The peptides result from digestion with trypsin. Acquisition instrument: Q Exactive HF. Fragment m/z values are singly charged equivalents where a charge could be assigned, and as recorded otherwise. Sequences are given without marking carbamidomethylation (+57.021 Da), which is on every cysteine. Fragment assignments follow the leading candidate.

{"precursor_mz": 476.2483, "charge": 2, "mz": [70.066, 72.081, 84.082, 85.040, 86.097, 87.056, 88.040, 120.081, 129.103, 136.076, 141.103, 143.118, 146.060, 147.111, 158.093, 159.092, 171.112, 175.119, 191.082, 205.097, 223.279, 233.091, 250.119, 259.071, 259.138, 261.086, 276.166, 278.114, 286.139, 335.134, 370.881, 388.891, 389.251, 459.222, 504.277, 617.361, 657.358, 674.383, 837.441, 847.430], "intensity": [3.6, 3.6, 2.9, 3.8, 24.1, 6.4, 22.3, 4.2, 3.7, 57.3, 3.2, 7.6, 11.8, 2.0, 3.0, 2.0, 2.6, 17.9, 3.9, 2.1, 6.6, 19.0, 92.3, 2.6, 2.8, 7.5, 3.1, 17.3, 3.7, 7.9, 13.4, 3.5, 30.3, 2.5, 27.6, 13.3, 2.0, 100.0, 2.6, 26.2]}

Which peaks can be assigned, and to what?
175.119 is y1 | 276.166 is y2 | 389.251 is y3 | 504.277 is y4 | 617.361 is y5 | 674.383 is y6 | 837.441 is y7 | 278.114 is b2 | 335.134 is b3 | 158.093 is y1-NH3 | 259.138 is y2-NH3 | 657.358 is y6-NH3 | 261.086 is b2-NH3 | 87.056 is a1 | 250.119 is a2 | 143.118 is internal GL-CO | 171.112 is internal GL | 286.139 is internal GLD | 86.097 is imm. L/I | 88.040 is imm. D | 136.076 is imm. Y

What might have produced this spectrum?
#1 NYGLDLTR, 0.99

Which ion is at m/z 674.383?
The identity of the m/z 674.383 peak is y6: the last 6 residues (GLDLTR), charge 1+.

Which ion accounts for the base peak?
Assignment for m/z 674.383: y6, i.e. the last 6 residues (GLDLTR), charge 1+.

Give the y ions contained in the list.
y1, y2, y3, y4, y5, y6 and y7.

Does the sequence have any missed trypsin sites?
No site was missed.